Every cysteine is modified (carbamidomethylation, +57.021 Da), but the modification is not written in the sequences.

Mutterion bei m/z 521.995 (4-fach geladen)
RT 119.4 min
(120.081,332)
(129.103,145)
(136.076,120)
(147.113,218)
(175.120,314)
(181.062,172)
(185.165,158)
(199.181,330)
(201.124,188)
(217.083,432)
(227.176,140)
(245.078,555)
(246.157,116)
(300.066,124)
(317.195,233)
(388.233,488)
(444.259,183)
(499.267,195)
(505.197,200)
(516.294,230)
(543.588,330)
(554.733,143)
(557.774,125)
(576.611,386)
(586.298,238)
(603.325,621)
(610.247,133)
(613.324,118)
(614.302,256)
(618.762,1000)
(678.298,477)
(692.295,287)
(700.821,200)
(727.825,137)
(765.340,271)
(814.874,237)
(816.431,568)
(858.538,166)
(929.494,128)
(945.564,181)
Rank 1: DEIVVEGNDVQFVSQAAAR plus a calcium ion in place of two protons (+37.947 Da), site not determined (90%)
Species: Caenorhabditis elegans
Labelled peaks: 120.081 -> immonium F, 175.120 -> y1, 217.083 -> a2, 245.078 -> b2, 246.157 -> y2, 317.195 -> y3, 388.233 -> y4, 499.267 -> y5-17, 516.294 -> y5, 586.298 -> y6-17, 603.325 -> y6, 700.821 -> y13^2, 765.340 -> y14^2, 814.874 -> y15^2

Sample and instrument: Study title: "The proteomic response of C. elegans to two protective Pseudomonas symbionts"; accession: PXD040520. Sample species: Caenorhabditis elegans. Sample conditions: material: whole body; genotype: wild type; treatment: Pseudomonas lurida MYb11; time: 12 h post L4 (young adult); medium: peptone-free medium plates. Proteolysis was carried out with trypsin. MS/MS on Orbitrap Fusion Lumos, fragmentation by HCD.